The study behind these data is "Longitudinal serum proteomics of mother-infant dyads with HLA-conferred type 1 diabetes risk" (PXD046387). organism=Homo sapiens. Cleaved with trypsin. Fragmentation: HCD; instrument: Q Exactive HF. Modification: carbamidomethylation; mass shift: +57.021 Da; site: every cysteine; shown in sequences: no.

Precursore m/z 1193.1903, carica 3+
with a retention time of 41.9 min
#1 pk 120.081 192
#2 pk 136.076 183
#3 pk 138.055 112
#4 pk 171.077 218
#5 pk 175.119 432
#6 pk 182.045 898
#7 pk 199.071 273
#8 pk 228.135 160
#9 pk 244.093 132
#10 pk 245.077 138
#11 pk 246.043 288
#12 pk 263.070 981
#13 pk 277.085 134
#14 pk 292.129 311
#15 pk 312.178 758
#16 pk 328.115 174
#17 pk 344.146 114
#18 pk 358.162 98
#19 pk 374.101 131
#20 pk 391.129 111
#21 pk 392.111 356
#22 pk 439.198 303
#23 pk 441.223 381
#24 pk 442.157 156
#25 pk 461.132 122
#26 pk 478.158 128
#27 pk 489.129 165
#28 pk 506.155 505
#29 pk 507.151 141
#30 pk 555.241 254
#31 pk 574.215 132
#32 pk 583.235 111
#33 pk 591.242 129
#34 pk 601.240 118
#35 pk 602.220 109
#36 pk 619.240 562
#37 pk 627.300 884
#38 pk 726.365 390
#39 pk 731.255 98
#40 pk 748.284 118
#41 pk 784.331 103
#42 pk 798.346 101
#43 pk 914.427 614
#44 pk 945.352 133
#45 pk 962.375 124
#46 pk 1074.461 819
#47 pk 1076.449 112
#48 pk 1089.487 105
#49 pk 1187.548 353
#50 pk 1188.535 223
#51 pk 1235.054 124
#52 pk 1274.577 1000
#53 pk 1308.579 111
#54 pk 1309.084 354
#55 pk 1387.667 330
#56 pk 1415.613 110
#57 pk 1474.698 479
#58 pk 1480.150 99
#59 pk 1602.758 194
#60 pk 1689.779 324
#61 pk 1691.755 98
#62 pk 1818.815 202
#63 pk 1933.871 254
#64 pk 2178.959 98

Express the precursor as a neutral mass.
Multiplying (m/z − 1.00728) by 3 gives a neutral mass of 3576.549 Da.

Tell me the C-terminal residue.
Arginine (R)

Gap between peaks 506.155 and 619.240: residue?
The peaks are 113.085 apart, matching leucine or isoleucine (L/I) with residue mass 113.084.

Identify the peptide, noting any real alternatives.
DM(ox)ENLEDVFYQMIDESQSLSLCGMVWEHR
Confidence in the match: probable

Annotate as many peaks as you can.
175.119 is y1; 312.178 is y2; 441.223 is y3; 627.300 is y4; 726.365 is y5; 914.427 is y7; 1074.461 is y8; 1187.548 is y9; 1274.577 is y10; 1387.667 is y11; 1474.698 is y12; 1602.758 is y13; 1689.779 is y14; 1818.815 is y15; 1933.871 is y16; 1089.487 is y18^2; 1235.054 is y20^2; 1308.579 is y21^2; 1415.613 is y23^2; 1480.150 is y24^2; 263.070 is b2; 392.111 is b3; 506.155 is b4; 619.240 is b5; 748.284 is b6; 962.375 is b8; 199.071 is b2-CH4SO; 328.115 is b3-CH4SO; 374.101 is b3-H2O; 442.157 is b4-CH4SO; 489.129 is b4-NH3; 555.241 is b5-CH4SO; 601.240 is b5-H2O; 602.220 is b5-NH3; 731.255 is b6-NH3; 945.352 is b8-NH3; 478.158 is a4; 591.242 is a5; 228.135 is internal NL; 244.093 is internal EN; 245.077 is internal ED; 277.085 is internal M(ox)E; 292.129 is internal YQ; 344.146 is internal EDV; 358.162 is internal LED; 391.129 is internal M(ox)EN; 439.198 is internal FYQ; 120.081 is Imm-F; 136.076 is Imm-Y